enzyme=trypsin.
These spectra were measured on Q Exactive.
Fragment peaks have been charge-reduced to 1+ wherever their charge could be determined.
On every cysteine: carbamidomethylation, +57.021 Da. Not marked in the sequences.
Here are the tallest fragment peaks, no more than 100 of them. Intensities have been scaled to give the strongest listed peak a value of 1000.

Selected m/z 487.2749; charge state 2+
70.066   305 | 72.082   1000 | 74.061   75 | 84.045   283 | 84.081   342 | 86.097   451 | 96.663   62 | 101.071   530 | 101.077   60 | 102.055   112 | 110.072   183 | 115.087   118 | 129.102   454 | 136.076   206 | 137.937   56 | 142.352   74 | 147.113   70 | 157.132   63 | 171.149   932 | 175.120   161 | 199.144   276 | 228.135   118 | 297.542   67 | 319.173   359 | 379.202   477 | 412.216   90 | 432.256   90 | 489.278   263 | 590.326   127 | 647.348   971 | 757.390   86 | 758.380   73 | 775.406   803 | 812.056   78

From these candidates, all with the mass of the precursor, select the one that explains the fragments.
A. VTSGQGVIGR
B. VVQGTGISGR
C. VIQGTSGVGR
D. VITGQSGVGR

B
Matching b and y ions: 1 for A, 8 for B, 1 for C and 1 for D.

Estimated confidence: 99%
Ions assigned: immonium V 72.082; immonium T 74.061; immonium Q-NH3 84.045; immonium L/I 86.097; immonium Q 101.071; a2 171.149; y1 175.120; b2 199.144; VQ internal 228.135; y3 319.173; y8-H2O++ 379.202; y4 432.256; y5 489.278; y6 590.326; y7 647.348; y8-H2O 757.390; y8-NH3 758.380; y8 775.406